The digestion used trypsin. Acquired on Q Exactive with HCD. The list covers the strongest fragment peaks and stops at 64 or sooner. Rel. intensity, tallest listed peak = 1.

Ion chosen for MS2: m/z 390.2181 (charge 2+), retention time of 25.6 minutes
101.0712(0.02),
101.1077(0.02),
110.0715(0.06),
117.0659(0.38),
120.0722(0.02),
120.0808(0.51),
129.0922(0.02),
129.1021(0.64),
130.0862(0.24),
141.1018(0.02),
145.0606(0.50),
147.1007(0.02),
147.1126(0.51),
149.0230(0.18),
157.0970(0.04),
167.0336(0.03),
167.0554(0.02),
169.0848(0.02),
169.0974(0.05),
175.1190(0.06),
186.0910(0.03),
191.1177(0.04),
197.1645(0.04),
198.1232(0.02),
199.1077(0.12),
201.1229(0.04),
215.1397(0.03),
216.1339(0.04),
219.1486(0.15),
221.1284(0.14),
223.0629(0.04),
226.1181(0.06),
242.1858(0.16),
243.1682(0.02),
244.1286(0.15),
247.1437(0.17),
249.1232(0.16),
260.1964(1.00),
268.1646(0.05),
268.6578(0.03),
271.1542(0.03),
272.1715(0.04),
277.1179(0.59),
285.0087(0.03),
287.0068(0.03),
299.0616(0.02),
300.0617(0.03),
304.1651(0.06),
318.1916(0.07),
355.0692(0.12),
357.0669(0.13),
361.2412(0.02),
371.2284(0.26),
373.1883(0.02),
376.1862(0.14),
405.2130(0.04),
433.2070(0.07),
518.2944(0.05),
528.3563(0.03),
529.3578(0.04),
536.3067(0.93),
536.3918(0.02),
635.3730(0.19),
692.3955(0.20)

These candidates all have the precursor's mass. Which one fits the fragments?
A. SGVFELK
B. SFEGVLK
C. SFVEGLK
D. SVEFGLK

A, SGVFELK. b and y ions that find a matching peak: 9 for A, 3 for B, 3 for C and 3 for D.

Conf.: high, 95%
Fragment ions: {"y1+": 147.1126, "y2+": 260.1964, "y4+": 536.3067, "y4++": 268.6578, "y5+": 635.3730, "y5++": 318.1916, "y6+": 692.3955, "b2+": 145.0606, "b3+": 244.1286, "y1-H2O+": 129.1021, "y1-NH3+": 130.0862, "y2-H2O+": 242.1858, "y2-NH3+": 243.1682, "y3-H2O+": 371.2284, "y4-H2O+": 518.2944, "b3-H2O+": 226.1181, "b4-H2O+": 373.1883, "a2+": 117.0659, "a3+": 216.1339, "internal-GV": 157.0970, "internal-VF-CO": 219.1486, "internal-VF": 247.1437, "internal-FE-CO": 249.1232, "internal-FE": 277.1179, "internal-GVF": 304.1651, "internal-VFE": 376.1862, "internal-GVFE": 433.2070, "K immonium": 101.1077, "F immonium": 120.0808}